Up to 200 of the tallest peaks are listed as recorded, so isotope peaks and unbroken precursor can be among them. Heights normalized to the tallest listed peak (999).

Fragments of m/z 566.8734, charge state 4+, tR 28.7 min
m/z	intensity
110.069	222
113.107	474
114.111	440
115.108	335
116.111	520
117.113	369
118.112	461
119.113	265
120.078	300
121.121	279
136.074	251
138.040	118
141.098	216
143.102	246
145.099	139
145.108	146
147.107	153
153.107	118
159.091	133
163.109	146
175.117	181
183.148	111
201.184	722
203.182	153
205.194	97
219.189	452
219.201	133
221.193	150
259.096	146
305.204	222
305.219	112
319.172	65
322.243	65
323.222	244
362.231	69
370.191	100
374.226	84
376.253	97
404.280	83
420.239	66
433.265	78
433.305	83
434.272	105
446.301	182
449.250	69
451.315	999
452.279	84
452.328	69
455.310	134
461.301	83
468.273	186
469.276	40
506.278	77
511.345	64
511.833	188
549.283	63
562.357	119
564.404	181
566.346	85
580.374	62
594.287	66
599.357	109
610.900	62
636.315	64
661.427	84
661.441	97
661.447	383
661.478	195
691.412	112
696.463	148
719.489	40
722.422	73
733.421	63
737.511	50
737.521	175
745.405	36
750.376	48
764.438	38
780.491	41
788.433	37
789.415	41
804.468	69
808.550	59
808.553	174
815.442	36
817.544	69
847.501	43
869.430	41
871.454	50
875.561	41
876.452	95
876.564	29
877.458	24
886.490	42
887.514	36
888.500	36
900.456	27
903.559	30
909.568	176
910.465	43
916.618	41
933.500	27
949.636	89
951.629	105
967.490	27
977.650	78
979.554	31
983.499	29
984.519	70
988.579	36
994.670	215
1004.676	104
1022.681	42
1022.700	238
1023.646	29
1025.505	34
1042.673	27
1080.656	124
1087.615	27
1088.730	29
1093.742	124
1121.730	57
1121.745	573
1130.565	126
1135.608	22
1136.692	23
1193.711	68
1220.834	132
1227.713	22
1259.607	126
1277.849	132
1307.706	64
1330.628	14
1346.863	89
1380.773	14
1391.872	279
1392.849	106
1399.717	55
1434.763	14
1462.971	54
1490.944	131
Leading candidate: [iTRAQ8plex]-K[iTRAQ8plex]ATLVVGNVLPLK[iTRAQ8plex] (confidence 99%)
Molecular formula: C84[13C]21H186N25[15N]3O25; Theoretical neutral mass: 2263.4760 Da; Error: -5.1 ppm; Explained intensity: 36%; Cleavages seen: 12 of 12; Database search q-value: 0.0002; Protein match: Uncharacterized protein (Ahy_A02g006443, A0A445ALA3); Location: 93-105; Neutral mass: 2263.464 Da; Residues the ladder does not order: none
Identified fragments:
| m/z | ion |
|---|---|
| 451.315 | y1 |
| 1121.745 | b5 |
| 116.111 | reporter ion |
| 113.107 | reporter ion |
| 118.112 | reporter ion |
| 114.111 | reporter ion |
| 661.447 | y3 |
| 117.113 | reporter ion |
| 115.108 | reporter ion |
| 121.121 | reporter ion |
| 1391.872 | b8 |
| 119.113 | reporter ion |
| 446.301 | b3-H2O^2 |
| 564.404 | y2 |
| 455.310 | b3^2 |
| 1220.834 | b6 |
| 1277.849 | b7 |
| 1490.944 | b9 |
| 1004.676 | b4-H2O |
| 433.305 | y1-H2O |
| 610.900 | b6^2 |
| 808.550 | b2 |
| 737.511 | b1 |
| 1022.681 | b4 |

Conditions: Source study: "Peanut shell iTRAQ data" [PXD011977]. Organism: Arachis hypogaea. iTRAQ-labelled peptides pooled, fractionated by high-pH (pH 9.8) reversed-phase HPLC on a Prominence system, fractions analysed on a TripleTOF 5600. Peptides were produced with trypsin as the protease. Spectra from TripleTOF 5600.